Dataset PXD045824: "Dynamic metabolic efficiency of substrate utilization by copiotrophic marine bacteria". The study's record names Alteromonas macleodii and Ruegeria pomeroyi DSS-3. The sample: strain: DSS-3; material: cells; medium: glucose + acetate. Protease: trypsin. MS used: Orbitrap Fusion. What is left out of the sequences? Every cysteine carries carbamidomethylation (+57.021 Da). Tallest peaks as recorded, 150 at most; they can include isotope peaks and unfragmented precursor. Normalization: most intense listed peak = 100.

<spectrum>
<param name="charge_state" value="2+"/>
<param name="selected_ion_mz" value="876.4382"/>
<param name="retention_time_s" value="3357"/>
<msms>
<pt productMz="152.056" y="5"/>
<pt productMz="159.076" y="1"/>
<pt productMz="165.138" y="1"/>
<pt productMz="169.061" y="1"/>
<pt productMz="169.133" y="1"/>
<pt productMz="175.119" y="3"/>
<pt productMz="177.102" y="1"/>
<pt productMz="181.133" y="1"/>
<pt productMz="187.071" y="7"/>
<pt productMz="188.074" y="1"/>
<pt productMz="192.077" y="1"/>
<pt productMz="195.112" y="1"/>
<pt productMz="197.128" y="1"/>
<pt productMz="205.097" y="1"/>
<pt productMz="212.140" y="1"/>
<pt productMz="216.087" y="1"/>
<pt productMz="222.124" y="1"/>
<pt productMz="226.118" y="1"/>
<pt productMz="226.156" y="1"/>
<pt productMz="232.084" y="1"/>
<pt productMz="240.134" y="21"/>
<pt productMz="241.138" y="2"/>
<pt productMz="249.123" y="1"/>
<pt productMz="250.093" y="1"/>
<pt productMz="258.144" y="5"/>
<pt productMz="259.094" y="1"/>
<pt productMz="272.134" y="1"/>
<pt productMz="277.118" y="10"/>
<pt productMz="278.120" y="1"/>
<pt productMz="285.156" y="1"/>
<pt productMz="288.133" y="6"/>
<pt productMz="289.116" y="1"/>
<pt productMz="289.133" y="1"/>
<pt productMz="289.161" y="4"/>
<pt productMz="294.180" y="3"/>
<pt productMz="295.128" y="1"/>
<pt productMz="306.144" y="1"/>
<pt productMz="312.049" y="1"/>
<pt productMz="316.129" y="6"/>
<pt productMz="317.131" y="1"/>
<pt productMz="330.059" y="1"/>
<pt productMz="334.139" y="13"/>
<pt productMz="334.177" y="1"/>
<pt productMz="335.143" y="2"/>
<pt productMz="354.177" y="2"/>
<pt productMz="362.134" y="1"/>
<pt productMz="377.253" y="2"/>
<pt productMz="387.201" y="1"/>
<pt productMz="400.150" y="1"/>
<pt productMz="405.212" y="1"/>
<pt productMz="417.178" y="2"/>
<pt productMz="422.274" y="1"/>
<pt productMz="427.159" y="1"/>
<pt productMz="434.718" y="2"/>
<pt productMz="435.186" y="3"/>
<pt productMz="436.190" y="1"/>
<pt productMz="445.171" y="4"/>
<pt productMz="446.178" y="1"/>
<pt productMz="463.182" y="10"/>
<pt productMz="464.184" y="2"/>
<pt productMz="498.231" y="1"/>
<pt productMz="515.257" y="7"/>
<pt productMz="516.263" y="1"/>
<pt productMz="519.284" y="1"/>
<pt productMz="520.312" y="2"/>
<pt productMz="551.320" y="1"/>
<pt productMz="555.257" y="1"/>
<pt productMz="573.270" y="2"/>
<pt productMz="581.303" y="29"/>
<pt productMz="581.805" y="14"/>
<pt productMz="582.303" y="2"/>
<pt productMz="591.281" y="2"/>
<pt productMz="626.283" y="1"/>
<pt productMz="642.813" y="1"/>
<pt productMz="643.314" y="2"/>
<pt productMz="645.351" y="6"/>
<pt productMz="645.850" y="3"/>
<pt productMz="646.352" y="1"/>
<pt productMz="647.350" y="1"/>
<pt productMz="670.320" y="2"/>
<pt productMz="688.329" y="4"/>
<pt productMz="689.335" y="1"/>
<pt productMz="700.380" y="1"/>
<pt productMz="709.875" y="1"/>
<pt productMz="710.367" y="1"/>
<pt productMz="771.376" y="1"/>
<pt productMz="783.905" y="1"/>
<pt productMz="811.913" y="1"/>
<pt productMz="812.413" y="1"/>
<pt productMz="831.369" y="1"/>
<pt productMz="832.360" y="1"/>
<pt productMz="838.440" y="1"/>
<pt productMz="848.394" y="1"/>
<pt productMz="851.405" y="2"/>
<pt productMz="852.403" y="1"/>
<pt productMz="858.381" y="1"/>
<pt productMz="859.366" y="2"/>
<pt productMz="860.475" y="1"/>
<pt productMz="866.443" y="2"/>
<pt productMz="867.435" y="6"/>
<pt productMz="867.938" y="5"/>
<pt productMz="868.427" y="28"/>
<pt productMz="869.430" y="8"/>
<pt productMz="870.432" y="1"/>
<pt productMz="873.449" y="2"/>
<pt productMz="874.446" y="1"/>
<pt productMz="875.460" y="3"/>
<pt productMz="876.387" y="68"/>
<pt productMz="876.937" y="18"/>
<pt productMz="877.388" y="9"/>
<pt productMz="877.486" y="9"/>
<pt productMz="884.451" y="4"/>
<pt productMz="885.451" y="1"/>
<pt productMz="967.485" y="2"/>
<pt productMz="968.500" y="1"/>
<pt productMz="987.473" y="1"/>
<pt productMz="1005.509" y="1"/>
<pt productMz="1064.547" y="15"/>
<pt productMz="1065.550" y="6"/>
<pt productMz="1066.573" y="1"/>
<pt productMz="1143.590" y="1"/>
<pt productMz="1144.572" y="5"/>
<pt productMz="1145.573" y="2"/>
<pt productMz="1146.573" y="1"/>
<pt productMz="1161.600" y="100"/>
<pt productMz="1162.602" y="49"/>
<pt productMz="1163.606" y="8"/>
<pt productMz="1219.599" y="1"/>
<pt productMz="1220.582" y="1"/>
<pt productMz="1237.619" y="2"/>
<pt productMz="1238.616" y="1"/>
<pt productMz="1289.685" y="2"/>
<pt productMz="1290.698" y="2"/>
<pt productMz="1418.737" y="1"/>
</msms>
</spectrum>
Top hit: EGFEKPPVPQQPENR (prob. 99%)
Chemical formula: C77H118N22O25
Monoisotopic mass: 1750.8638 Da
Mass error: -1.1 ppm
Explained intensity: 75%
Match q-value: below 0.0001
Organism: Ruegeria pomeroyi
Peak annotations: 175.119 -> y1, 289.161 -> y2, 515.257 -> y4, 643.314 -> y5, 771.376 -> y6, 868.427 -> y7, 434.718 -> y7^2, 1064.547 -> y9, 1161.600 -> y10, 581.303 -> y10^2, 1289.685 -> y11, 645.351 -> y11^2, 1418.737 -> y12, 709.875 -> y12^2, 811.913 -> y14^2, 187.071 -> b2, 334.139 -> b3, 463.182 -> b4, 591.281 -> b5, 688.329 -> b6, 884.451 -> b8, 1237.619 -> b11, 272.134 -> y2-NH3, 498.231 -> y4-NH3, 626.283 -> y5-NH3, 851.405 -> y7-NH3, 1143.590 -> y10-H2O, 1144.572 -> y10-NH3, 169.061 -> b2-H2O, 316.129 -> b3-H2O, 445.171 -> b4-H2O, 573.270 -> b5-H2O, 670.320 -> b6-H2O, 866.443 -> b8-H2O, 1219.599 -> b11-H2O, 1220.582 -> b11-NH3, 159.076 -> a2, 306.144 -> a3, 435.186 -> a4, 867.435 -> precursor-H2O^2, 169.133 -> PV-CO internal, 177.102 -> GF-CO internal, 195.112 -> PP internal, 197.128 -> PV internal, 205.097 -> GF internal, 226.118 -> PQ internal, 226.156 -> KP internal, 240.134 -> EK-H2O internal, 249.123 -> FE-CO internal, 258.144 -> EK internal, 277.118 -> FE internal, 294.180 -> PPV internal, 354.177 -> PQQ internal, 387.201 -> FEK-H2O internal, 405.212 -> FEK internal, 422.274 -> KPPV internal, 647.350 -> PPVPQQ internal, 188.074 -> b2 iso1, 241.138 -> EK-H2O internal iso1, 278.120 -> FE internal iso1, 317.131 -> b3-H2O iso1, 335.143 -> b3 iso1, 436.190 -> a4 iso1, 446.178 -> b4-H2O iso1, 464.184 -> b4 iso1, 516.263 -> y4 iso1, 581.805 -> y10^2 iso1, 582.303 -> y10^2 iso2, 645.850 -> y11^2 iso1, 646.352 -> y11^2 iso2, 689.335 -> b6 iso1, 812.413 -> y14^2 iso1, 852.403 -> y7-NH3 iso1, 867.938 -> precursor-H2O^2 iso1, 869.430 -> y7 iso1, 870.432 -> y7 iso2, 885.451 -> b8 iso1, 1065.550 -> y9 iso1, 1145.573 -> y10-NH3 iso1, 1146.573 -> y10-NH3 iso2, 1162.602 -> y10 iso1, 1163.606 -> y10 iso2, 1238.616 -> b11 iso1, 1290.698 -> y11 iso1